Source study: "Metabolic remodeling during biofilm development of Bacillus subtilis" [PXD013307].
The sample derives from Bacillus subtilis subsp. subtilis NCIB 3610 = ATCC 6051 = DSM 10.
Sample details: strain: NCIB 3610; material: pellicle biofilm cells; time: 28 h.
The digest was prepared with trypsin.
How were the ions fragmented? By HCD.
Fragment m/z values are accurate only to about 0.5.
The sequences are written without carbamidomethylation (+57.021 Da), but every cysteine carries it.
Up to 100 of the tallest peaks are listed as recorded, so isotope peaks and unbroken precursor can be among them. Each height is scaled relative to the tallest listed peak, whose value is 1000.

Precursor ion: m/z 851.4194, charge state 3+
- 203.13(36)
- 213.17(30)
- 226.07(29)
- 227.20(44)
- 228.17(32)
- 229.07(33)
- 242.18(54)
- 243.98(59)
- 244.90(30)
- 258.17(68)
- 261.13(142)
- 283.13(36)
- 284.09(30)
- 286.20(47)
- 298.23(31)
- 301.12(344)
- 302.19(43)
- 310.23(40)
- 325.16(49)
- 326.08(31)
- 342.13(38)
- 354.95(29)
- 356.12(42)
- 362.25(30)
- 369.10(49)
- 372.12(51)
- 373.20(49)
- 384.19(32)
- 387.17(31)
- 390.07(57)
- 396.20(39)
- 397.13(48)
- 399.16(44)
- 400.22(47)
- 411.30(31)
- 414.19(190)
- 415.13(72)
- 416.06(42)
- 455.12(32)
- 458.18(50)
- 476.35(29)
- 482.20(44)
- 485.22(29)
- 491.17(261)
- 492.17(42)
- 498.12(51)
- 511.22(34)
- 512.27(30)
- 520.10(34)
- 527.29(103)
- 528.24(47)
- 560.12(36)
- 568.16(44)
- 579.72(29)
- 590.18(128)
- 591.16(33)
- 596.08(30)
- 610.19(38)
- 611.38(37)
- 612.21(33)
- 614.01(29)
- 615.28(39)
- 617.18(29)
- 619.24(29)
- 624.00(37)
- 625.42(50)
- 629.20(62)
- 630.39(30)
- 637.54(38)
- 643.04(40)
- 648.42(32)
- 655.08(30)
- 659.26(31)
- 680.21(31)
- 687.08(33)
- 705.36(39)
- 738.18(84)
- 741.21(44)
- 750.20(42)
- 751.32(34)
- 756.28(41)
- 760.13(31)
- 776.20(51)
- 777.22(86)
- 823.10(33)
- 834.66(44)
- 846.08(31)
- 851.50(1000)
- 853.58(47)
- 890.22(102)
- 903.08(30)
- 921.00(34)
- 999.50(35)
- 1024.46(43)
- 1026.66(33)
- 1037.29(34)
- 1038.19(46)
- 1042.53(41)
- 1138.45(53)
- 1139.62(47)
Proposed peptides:
1. DGQLIQTIDGLMETFNWVTENK (99%)
Calculated monoisotopic mass: 2551.2265 Da
Precursor error: +3.9 ppm
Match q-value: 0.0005
Neutral mass: 2551.236 Da
Stretches of unproven order: D1-Q3, Q6-E13, N21-K22
Assigned peaks:
261.13: y2
301.12: b3
390.07: y3
414.19: b4
415.13: b4 M+1
491.17: y4
492.17: y4 M+1
527.29: b5
528.24: b5 M+1
590.18: y5
591.16: y5 M+1
776.20: y6
890.22: y7
1037.29: y8
1138.45: y9
1139.62: y9 M+1